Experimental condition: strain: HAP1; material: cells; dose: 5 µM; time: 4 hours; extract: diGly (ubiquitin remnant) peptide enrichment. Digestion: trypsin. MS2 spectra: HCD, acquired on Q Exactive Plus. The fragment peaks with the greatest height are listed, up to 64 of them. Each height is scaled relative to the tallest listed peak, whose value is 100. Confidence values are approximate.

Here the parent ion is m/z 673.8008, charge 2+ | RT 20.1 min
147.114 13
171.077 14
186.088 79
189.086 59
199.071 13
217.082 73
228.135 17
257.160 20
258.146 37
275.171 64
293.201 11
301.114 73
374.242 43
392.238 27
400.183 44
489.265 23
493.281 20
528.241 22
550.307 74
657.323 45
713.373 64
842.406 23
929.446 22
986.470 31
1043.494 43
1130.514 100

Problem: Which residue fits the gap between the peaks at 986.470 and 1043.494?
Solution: The separation is 57.024, consistent with glycine (G) at residue mass 57.021.

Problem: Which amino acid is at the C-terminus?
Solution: Arginine (R)

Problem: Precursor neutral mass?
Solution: First m/z − 1.00728, then × 2: 1345.587 Da.

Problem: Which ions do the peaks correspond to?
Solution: y4 (392.238); y5 +T (493.281); y6 +G (550.307); y7 +Y (713.373); y8 +E (842.406); y9 +S (929.446); y10 +G (986.470); y11 +G (1043.494); y12 +S (1130.514); b2 +SE (217.082); b2-H2O (199.071); a2 (189.086)

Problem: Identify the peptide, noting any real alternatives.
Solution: SESGGSEYGTGPGR(+6.02) (99%)

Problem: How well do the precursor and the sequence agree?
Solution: The calculated m/z comes out at 673.7994, for an error of +2.1 ppm.

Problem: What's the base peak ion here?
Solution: The ion y12 accounts for m/z 1130.514: the last 12 residues (SGGSEYGTGPGR), charge 1+.

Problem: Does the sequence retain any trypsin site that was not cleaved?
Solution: None were missed.

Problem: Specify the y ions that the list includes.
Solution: y4, y5, y6, y7, y8, y9, y10, y11 and y12.